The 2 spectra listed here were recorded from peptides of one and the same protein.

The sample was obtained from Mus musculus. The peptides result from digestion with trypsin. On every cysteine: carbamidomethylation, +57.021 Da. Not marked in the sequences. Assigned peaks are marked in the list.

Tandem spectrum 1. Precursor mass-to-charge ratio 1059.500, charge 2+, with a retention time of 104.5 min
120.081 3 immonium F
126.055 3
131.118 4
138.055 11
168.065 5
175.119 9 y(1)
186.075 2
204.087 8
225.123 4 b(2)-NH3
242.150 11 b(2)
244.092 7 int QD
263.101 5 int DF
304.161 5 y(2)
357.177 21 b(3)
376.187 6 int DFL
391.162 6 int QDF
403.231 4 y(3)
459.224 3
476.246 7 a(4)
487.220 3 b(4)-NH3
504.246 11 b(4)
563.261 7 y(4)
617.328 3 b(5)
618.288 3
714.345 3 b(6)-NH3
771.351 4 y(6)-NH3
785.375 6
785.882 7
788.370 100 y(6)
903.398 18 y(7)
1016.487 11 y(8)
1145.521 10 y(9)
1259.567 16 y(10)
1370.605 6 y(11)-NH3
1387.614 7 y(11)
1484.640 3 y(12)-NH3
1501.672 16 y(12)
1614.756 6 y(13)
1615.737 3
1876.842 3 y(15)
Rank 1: IQDFLNQNELDPQCVER, confident

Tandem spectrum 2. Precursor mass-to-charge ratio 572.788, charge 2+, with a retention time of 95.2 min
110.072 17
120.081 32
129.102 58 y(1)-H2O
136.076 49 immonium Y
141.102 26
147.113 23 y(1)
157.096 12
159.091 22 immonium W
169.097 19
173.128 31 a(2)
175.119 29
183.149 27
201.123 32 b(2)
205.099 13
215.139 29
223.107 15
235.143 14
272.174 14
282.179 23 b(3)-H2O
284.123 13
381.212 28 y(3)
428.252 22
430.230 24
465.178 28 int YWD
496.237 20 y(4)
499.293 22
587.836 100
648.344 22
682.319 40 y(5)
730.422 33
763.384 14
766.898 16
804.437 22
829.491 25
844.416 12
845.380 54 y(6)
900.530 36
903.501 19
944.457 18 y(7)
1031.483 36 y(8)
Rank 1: LSVYWDYAK, confident

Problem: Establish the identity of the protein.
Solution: ATP-binding cassette sub-family C member 3 (Abcc3, B2RX12).